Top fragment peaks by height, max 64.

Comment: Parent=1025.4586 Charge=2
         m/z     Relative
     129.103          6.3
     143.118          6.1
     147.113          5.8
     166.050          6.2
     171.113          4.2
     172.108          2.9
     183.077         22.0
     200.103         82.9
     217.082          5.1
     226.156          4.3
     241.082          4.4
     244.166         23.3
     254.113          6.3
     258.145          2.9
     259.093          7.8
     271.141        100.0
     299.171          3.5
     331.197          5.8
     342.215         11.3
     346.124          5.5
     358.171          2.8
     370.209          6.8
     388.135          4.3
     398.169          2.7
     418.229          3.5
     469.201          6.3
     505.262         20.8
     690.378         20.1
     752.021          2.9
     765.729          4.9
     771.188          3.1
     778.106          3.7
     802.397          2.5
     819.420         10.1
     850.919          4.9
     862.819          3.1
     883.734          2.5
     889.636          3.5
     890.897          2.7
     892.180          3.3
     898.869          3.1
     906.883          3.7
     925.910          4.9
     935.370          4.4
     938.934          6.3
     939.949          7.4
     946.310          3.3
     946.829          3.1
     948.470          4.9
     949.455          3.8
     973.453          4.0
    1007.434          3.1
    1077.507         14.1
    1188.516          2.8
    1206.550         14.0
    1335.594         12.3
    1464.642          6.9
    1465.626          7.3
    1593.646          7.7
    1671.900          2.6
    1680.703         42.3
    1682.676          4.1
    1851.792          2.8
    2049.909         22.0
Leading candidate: AQAVSEEEEEEEGKSSSPK (0.99)
Modified residues: none
Chemical formula: C82H132N22O39
Backbone bonds with an ion: 15 of 18
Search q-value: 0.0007
From protein: ATP-dependent RNA helicase DDX24 (DDX24, Q9GZR7)
Protein's organism: Homo sapiens
Assigned peaks: 147.113: y1; 244.166: y2; 331.197: y3; 418.229: y4; 505.262: y5; 690.378: y7; 819.420: y8; 948.470: y9; 1077.507: y10; 1206.550: y11; 1335.594: y12; 1464.642: y13; 1680.703: y15; 925.910: y17^2; 200.103: b2; 271.141: b3; 370.209: b4; 129.103: y1-18; 226.156: y2-18; 802.397: y8-17; 183.077: b2-17; 254.113: b3-17; 172.108: a2; 342.215: a4; 2049.909: precursor; 143.118: internal AV-28; 171.113: internal AV; 217.082: internal SE; 241.082: internal EE-18; 258.145: internal AVS; 259.093: internal EE; 299.171: internal QAV; 346.124: internal SEE; 388.135: internal EEE

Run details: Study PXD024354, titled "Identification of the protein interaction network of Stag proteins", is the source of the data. Sample species: Homo sapiens. Recorded for this sample: strain: HCT116 RAD21-mAID-mClover OsTIR1; material: chromatin-bound protein immunoprecipitate. The proteins were cleaved with trypsin. Mass spectrometer: Q Exactive. The peak lists were processed by MaxQuant, which moves fragments of known charge to their 1+ m/z.